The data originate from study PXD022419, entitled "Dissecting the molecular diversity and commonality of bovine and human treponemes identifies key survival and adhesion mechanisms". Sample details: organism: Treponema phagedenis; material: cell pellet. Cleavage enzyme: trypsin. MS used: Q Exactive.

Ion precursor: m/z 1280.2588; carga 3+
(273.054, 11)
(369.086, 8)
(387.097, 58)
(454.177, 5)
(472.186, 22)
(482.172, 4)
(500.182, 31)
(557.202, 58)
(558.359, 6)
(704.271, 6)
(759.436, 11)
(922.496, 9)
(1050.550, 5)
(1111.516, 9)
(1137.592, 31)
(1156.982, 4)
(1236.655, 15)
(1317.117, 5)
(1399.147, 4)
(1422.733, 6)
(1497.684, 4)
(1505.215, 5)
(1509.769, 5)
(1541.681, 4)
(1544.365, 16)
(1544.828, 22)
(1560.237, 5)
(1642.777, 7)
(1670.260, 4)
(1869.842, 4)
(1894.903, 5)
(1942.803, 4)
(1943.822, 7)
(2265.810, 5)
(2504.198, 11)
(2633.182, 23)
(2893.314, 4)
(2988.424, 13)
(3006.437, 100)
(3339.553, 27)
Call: C[Pyro-carbamidomethyl]ENLGFEPLYEGHREEPASMSWVSQYSNANLIK
Match probability: 0.75
Other possibilities: another sequence or form, probability 0.25
Precursor neutral mass: 3837.755 Da
Fragment assignments:
b2 273.054
b3-18 369.086
b3 387.097
a4 472.186
b4-18 482.172
b4 500.182
b5 557.202
y5 558.359
b6 704.271
y7 759.436
y8 922.496
y9 1050.550
y10 1137.592
b20-17^2+ 1156.982
y11 1236.655
y23^2+ 1317.117
y12 1422.733
y13 1509.769
b16 1943.822
y22 2504.198
y26-18 2988.424
y26 3006.437
y29 3339.553